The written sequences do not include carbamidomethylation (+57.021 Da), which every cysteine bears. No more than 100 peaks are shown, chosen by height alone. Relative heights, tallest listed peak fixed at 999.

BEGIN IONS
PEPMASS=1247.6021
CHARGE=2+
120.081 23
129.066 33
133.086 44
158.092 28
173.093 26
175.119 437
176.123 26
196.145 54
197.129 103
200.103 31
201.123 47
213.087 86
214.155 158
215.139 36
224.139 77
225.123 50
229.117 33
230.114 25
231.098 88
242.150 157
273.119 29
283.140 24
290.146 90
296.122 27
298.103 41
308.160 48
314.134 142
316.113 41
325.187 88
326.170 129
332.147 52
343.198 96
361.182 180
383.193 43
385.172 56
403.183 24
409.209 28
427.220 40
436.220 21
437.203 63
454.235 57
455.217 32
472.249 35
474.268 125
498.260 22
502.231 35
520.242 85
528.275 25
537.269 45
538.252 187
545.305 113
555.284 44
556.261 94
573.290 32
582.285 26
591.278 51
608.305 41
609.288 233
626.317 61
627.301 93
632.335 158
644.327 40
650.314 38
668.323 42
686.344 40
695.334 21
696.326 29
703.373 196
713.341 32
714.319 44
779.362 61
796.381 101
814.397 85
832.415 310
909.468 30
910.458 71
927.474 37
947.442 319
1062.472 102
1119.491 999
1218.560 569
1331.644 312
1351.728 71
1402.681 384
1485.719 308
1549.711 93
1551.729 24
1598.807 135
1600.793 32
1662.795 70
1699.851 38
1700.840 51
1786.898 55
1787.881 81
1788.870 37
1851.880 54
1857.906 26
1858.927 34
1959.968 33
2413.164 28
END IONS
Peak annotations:
y11	1119.491
y12	1218.560
y1	175.119
y14	1402.681
y9	947.442
y13	1331.644
y15-CH4SO	1485.719
y7	703.373
y3	361.182
a2	214.155
y6	632.335
b2	242.150
int. TET-H2O	314.134
y16-CH4SO	1598.807
b3-NH3	326.170
y4	474.268
y5	545.305
int. LT-H2O	197.129
y10	1062.472
b3	343.198
b5-NH3	556.261
b6-NH3	627.301
y15	1549.711
y2	290.146
b3-H2O	325.187
int. TE	231.098
int. TE-H2O	213.087
b8-H2O	814.397
b2-H2O	224.139
b16	1662.795
b6-H2O	626.317
b4-H2O	454.235
int. TET	332.147
b2-NH3	225.123
b5-H2O	555.284
int. DEA	316.113
int. DEA-H2O	298.103
y7-NH3	686.344
b6	644.327
y17-CH4SO	1699.851
b9-H2O	927.474
int. LT	215.139
b4-NH3	455.217
b7-H2O	713.341
b5	573.290
y2-NH3	273.119
y1-NH3	158.092
int. TA	173.093
y1 13C	176.123
int. ASA	230.114
y5-NH3	528.275
int. TETA	403.183
Best candidate: QLTETASTLM(ox)ALVGDDEASALADR
Probability: 0.99
Modified residues: oxidation on M10 | Chemical formula: C102H172N28O42S | Intensity explained: 72% | Cleavages seen: 19 of 23

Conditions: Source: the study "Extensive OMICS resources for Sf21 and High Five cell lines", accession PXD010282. Species listed for the study: Spodoptera frugiperda and Trichoplusia ni. Sample conditions: strain: Sf21; material: cells; extract: tryptic peptides, high pH reversed-phase prefractionated; method: MaxQuant Andromeda peak list, HCD FTMS. Enzyme used for proteolysis: trypsin. Fragment peaks have been charge-reduced to 1+ wherever their charge could be determined.